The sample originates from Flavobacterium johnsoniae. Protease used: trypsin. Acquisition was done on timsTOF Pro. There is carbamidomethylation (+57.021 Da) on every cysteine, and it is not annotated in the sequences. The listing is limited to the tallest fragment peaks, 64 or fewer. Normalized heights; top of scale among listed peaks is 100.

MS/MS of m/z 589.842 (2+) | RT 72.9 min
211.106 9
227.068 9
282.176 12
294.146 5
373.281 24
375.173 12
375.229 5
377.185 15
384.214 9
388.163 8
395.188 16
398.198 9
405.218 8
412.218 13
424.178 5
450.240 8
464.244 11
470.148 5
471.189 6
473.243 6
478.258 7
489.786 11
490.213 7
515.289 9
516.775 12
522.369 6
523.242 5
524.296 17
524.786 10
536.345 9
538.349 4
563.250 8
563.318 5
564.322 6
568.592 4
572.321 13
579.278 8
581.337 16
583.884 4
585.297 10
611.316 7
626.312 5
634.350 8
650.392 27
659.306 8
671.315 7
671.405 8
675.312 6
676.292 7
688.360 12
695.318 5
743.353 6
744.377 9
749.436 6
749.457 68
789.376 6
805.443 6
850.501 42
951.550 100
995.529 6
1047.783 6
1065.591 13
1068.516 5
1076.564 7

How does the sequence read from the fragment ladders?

The precursor ion at m/z 589.842 carries charge 2+, so its neutral mass is 1177.669 Da.

y series (read from the C-terminus; start 19.018, water plus a proton):
y(n) 373.281: +354.263 = an unread stretch
y(n) 536.345: +163.064 = Y
y(n) 650.392: +114.047 = N
y(n) 749.457: +99.065 = V
y(n) 850.501: +101.044 = T
y(n) 951.550: +101.049 = T
y(n) 1065.591: +114.041 = N
From the final y ion to the full peptide (MH+): 113.09 = L/I

Putting the steps together: LNTTVNY<gap 354.263>. This is not a full sequence. Mass does not tell L from I, so L stands for either.

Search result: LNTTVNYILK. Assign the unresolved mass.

ILK accounts for the 354.263 gap (calc. 354.263).
The peptide's calculated mass is 1177.671 Da.

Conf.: 99%
Labelled peaks: [(951.550, "y8"), (749.457, "y6"), (850.501, "y7"), (650.392, "y5"), (373.281, "y3"), (524.296, "y9-18^2+"), (581.337, "precursor-17^2+"), (377.185, "int VNY"), (412.218, "b4-18"), (1065.591, "y9"), (524.786, "y9-17^2+"), (211.106, "b2-17"), (536.345, "y4"), (789.376, "b7-17"), (375.229, "y6^2+"), (626.312, "b6-17")]